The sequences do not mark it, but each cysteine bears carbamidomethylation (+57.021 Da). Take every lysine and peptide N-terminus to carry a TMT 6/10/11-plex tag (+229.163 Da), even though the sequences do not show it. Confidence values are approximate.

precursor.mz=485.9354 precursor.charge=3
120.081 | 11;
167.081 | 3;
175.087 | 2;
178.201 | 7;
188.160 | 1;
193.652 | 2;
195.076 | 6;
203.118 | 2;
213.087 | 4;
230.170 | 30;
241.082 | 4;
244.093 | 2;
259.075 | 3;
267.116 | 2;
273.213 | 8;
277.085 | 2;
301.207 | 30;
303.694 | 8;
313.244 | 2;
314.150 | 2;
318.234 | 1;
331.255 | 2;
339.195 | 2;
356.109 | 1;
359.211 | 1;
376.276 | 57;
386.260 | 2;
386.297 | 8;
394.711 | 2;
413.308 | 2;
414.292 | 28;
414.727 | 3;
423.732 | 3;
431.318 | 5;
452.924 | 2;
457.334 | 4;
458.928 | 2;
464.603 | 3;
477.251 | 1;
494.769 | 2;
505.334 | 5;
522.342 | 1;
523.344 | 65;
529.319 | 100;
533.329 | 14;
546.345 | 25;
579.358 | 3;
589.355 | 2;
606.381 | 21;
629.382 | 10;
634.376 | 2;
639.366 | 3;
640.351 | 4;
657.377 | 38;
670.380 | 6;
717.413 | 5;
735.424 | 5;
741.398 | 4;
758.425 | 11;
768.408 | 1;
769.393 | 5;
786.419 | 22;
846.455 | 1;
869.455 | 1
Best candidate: AIDQEM[+15.9949]FK
Estimated confidence: very strong, 99%
Theoretical neutral mass: 1454.7845 Da
Precursor error: -0.1 ppm
Explained intensity: 78%
Bond coverage: 7 of 7
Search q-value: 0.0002
Source protein: Glycine N-acyltransferase-like protein (Gm4952, Q5FW57)
Observed mass: 1454.784 Da
Annotated peaks:
- 376.276: y(1)
- 523.344: y(2)
- 670.380: y(3)
- 301.207: b(1)
- 414.292: b(2)
- 529.319: b(3)
- 657.377: b(4)
- 786.419: b(5)
- 505.334: y(2)-H2O
- 606.381: y(3)-CH4SO
- 735.424: y(4)-CH4SO
- 639.366: b(4)-H2O
- 640.351: b(4)-NH3
- 768.408: b(5)-H2O
- 769.393: b(5)-NH3
- 869.455: b(6)-CH4SO
- 273.213: a(1)
- 386.297: a(2)
- 629.382: a(4)
- 758.425: a(5)
- 464.603: precursor-CH4SO^3
- 244.093: DQ internal
- 259.075: EM[+15.9949]-H2O internal
- 277.085: EM[+15.9949] internal
- 120.081: imm F
- 230.170: intact tag

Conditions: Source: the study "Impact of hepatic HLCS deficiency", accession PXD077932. The biological source of the sample is Mus musculus. Sample details: run type: fraction series; material: liver; genotype: Hlcs floxed; time: 24 h fasted; tmt mix: eGFP-injected control and iCre-injected Hlcs liver knockout; fraction: 13. Digest: trypsin. Acquisition: HCD on Orbitrap Fusion Lumos.